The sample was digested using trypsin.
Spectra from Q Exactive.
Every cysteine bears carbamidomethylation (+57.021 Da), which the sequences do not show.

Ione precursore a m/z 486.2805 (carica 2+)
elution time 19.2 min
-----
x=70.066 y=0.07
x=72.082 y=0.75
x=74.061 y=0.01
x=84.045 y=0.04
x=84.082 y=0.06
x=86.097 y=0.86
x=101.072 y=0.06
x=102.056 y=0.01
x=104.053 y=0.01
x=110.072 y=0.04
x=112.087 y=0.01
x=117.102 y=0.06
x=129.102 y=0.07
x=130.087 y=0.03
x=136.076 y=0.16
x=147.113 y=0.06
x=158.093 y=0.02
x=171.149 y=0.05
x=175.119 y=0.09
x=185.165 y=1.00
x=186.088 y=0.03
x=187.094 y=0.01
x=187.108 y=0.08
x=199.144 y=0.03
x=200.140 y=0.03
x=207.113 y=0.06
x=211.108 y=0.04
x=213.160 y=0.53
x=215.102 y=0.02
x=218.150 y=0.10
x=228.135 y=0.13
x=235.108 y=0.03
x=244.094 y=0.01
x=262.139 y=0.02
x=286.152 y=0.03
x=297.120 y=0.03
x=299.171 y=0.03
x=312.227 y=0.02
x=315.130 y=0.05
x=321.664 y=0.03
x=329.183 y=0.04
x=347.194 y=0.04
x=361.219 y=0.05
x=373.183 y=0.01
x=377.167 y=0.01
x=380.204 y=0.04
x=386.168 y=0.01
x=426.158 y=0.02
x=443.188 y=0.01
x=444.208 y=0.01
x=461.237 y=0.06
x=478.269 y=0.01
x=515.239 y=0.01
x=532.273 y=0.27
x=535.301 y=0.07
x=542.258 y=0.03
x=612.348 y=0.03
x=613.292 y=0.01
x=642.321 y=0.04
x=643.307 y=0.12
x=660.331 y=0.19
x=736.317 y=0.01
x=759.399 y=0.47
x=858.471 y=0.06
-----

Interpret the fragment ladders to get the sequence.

Given a precursor m/z of 486.2805 and a charge of 2+, the neutral mass equals 970.546 Da.

The y ions, taken from the C-terminus, build up from water plus a proton (19.018):
y1 147.113: +128.095 = K
y2 218.150: +71.037 = A
y3 347.194: +129.044 = E
y4 461.237: +114.043 = N
y5 532.273: +71.036 = A
y6 660.331: +128.058 = Q
y7 759.399: +99.068 = V
y8 858.471: +99.072 = V
MH+ exceeds the last y ion by 113.08, corresponding to L/I

The b ions, taken from the N-terminus, build up from a proton (1.007):
b2 213.160: +212.153 = a gap that fits L/I + V (order open)
b3 312.227: +99.067 = V

The assignment is LVVQANEAK, and calculation gives its mass as 970.545 Da. Note that the steps do not separate L from I.

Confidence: 99%
Interpreted peaks:
a2	185.165
Imm-L/I	86.097
Imm-V	72.082
b2	213.160
y7	759.399
y5	532.273
y6	660.331
int(VQ)	228.135
y6-NH3	643.307
y2	218.150
y1-H2O	129.102
y1	147.113
y4	461.237
y8	858.471
Imm-Q	101.072
Imm-K-NH3	84.082
int(ANE)	315.130
int(VV-CO)	171.149
y6-H2O	642.321
Imm-E-H2O	84.045
y7^2+	380.204
y3	347.194
y3-H2O	329.183
y1-NH3	130.087
int(ANE-H2O)	297.120
int(VV)	199.144
y6-H2O^2+	321.664
int(VQA)	299.171
int(AN)	186.088
y2-H2O	200.140
int(AN-CO)	158.093
b3	312.227
int(NE)	244.094
y4-NH3	444.208
Imm-E	102.056
int(QANE)	443.188
int(ANEA)	386.168